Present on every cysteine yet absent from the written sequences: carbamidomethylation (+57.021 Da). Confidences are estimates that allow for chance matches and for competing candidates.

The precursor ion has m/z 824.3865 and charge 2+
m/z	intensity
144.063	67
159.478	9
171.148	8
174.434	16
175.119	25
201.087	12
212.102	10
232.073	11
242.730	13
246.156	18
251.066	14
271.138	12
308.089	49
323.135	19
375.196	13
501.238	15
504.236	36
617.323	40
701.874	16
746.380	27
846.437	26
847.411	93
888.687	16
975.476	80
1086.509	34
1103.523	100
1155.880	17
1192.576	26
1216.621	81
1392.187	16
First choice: EAACLQQTQ(deam)IEEAR - 95%
Modified residues: deamidation on Q9 | Elemental formula: C66H110N20O27S | Calculated mass: 1646.7570 Da | Mass error: +0.9 ppm | Backbone bonds with an ion: 11 of 13 | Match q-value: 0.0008 | Protein's organism: Homo sapiens | Precursor neutral mass: 1646.758 Da | Order not shown by the fragments: E1-A2, A3-C4
Peak labels:
ion	m/z
y1	175.119
b2	201.087
internal AC	232.073
y2	246.156
y3	375.196
y4	504.236
y5	617.323
y6	746.380
y7	847.411
y8	975.476
y9-NH3	1086.509
y9	1103.523
y10	1216.621

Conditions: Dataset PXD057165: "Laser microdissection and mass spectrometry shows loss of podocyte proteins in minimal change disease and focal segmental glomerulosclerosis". The sample derives from Homo sapiens. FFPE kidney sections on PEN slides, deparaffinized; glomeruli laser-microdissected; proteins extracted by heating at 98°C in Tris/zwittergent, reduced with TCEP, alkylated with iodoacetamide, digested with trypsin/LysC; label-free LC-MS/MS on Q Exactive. Recorded for this sample: material: kidney glomeruli (laser-microdissected, FFPE biopsy); clinical group: primary focal segmental glomerulosclerosis. Proteins were digested with trypsin. Acquisition instrument: Q Exactive.